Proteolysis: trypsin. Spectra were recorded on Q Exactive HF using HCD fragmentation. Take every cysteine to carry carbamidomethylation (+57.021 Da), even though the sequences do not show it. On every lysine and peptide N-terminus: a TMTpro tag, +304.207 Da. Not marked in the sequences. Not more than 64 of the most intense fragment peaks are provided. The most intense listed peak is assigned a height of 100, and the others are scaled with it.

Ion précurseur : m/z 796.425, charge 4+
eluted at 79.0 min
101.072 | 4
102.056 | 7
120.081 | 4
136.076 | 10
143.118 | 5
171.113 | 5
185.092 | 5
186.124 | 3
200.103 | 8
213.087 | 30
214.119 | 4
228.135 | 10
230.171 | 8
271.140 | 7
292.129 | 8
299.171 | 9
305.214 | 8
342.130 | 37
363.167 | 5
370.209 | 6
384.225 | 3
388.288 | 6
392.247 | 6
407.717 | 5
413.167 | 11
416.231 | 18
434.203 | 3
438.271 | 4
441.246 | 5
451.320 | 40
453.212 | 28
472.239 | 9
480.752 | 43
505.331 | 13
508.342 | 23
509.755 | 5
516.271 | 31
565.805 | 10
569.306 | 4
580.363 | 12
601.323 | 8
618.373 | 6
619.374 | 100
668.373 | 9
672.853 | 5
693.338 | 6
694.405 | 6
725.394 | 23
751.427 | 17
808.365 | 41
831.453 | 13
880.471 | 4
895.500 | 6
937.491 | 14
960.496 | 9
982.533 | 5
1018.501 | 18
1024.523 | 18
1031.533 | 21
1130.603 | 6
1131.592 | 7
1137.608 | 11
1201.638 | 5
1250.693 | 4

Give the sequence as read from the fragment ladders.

The precursor's neutral mass is 3181.671 Da, given m/z 796.425 and charge 4+.

y ions, from the C-terminus, starting at water plus a proton (19.018):
y1 451.320: +432.302 = K(+304.21)
y2 580.363: +129.043 = E
y3 694.405: +114.042 = N
y4 751.427: +57.022 = G
y5 880.471: +129.044 = E
y6 937.491: +57.020 = G
y7 1024.523: +87.032 = S
y8 1137.608: +113.085 = L/I
y9 1250.693: +113.085 = L/I
Spacing between the final y ion and MH+: 1931.99 = unidentified residues

b ions read from the N-terminal end; the starting point is a proton (1.007):
b1 392.247: +391.240 = S with the terminal +304.21
b2 505.331: +113.084 = L/I
b3 619.374: +114.043 = N
b5 831.453: +212.079 = a gap, perhaps D + P
b6 960.496: +129.043 = E
b7 1031.533: +71.037 = A
b8 1130.603: +99.070 = V
b9 1201.638: +71.035 = A

Between the cleavages of b 1201.638 and y 1250.693, by the precursor mass: 731.35 = unidentified residues

These steps get as far as SLN[gap 212.079]EAVA[gap 731.35]LLSGEGNEK, leaving the gaps open. Any L could be I.

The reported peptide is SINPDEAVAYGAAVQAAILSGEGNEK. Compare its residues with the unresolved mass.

212.079: PD, 212.080 by calculation
731.35: YGAAVQAA, 731.360 by calculation
Whole peptide: calculated 3181.675 Da, measured 3181.671.

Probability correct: 99%
Labelled peaks: 619.374 b3 | 451.320 y1 | 342.130 int PDE | 1031.533 b7 | 1024.523 y7 | 751.427 y4 | 937.491 y6 | 505.331 b2 | 831.453 b5 | 580.363 y2 | 1137.608 y8 | 413.167 int PDEA | 136.076 Imm-Y | 960.496 b6 | 299.171 int AVQ | 305.214 whole tag | 200.103 int GAA | 292.129 int AYG | 271.140 int QAA | 102.056 Imm-E | 370.209 int AAVQ | 392.247 b1 | 694.405 y3 | 1130.603 b8 | 982.533 y17-H2O++ | 363.167 int AYGA | 1201.638 b9 | 569.306 y8++ | 1250.693 y9 | 880.471 y5 | 101.072 Imm-Q | 384.225 int QAAI